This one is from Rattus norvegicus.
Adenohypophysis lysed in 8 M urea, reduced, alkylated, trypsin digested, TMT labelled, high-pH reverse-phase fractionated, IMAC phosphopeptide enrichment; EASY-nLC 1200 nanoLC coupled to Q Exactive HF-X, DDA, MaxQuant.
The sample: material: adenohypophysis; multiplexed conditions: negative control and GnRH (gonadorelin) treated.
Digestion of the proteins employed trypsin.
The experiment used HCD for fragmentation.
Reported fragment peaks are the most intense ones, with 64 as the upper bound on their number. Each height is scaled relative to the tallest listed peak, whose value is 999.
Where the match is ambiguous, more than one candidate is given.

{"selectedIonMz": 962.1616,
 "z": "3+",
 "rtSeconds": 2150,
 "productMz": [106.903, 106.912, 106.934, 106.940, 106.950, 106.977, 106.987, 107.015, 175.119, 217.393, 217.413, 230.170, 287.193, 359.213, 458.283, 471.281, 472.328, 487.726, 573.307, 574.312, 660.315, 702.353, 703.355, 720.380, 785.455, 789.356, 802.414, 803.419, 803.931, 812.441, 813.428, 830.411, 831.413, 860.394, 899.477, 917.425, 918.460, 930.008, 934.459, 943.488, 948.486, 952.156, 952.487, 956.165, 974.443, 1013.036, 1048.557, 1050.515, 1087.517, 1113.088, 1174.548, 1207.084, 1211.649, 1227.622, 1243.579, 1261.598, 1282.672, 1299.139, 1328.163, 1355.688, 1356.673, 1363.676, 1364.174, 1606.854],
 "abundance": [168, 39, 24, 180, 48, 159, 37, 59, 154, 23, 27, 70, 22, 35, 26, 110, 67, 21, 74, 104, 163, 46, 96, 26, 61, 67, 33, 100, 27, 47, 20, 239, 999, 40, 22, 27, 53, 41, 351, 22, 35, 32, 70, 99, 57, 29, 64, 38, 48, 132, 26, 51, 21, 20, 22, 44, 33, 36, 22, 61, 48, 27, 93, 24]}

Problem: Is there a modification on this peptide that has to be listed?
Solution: Yes, it is modified: a TMT 6/10/11-plex tag on the N-terminus.

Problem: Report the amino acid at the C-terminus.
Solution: Arginine, R.

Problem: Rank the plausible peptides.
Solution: [+229.1629]-GGSGGDEAGGISSPGGIASAERPSEALLR
Posterior probability: 0.99

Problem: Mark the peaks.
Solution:
  175.119 y1
  472.328 y4
  785.455 y7
  471.281 y8 2+
  812.441 y16 2+
  899.477 y18 2+
  1013.036 y21 2+
  1048.557 y22 2+
  1113.088 y23 2+
  1227.622 y26 2+
  287.193 b1
  660.315 b6
  789.356 b7
  860.394 b8
  917.425 b9
  974.443 b10
  1087.517 b11
  1174.548 b12
  1261.598 b13
  1050.515 b22 2+
  1207.084 b25 2+
  1299.139 b27 2+
  1355.688 b28 2+
  1211.649 y11-NH3
  1282.672 y12-NH3
  1606.854 y16-NH3
  803.931 y16-NH3 2+
  1243.579 b13-H2O
  956.165 precursor-H2O 3+
  230.170 tag ion

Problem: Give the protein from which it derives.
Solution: A-kinase anchoring protein 17A (Akap17a, F1MAF2), residues 163 to 191 (other genes whose proteins hold it: 1).